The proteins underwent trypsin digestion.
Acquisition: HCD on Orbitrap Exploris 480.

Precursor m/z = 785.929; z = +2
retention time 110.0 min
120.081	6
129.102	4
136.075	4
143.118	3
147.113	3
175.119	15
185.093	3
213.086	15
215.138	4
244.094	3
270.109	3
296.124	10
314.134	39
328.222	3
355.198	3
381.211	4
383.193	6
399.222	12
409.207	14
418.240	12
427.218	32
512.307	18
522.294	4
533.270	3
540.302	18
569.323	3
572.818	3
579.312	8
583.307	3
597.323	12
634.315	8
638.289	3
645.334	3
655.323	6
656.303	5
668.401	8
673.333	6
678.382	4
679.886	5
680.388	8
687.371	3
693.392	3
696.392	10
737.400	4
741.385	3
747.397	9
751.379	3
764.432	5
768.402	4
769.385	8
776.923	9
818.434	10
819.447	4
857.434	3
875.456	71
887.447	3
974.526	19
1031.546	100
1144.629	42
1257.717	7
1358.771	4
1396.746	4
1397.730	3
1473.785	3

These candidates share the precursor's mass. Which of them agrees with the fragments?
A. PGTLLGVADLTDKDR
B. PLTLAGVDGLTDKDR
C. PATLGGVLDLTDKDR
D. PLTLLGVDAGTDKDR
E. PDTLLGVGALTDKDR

E
Tally of matched b and y ions: 8 for A, 8 for B, 8 for C, 7 for D and 22 for E.

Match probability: 99%
Ion assignments:
175.12 y1
185.09 a2
213.09 b2
215.14 TL internal
296.12 b3-H2O
314.13 b3
328.22 TLL internal
399.22 a4
409.21 b4-H2O
418.24 y3
427.22 b4
512.31 a5
522.29 b5-H2O
533.27 y4
540.30 b5
572.82 y11++
579.31 b6-H2O
597.32 b6
634.32 y5
668.40 a7
678.38 b7-H2O
679.89 y13++
680.39 y13++ iso1
696.39 b7
737.40 y14++
747.40 y6
776.92 prec-H2O++
818.43 y7
875.46 y8
974.53 y9
1031.55 y10
1144.63 y11
1257.72 y12
1358.77 y13
1473.79 y14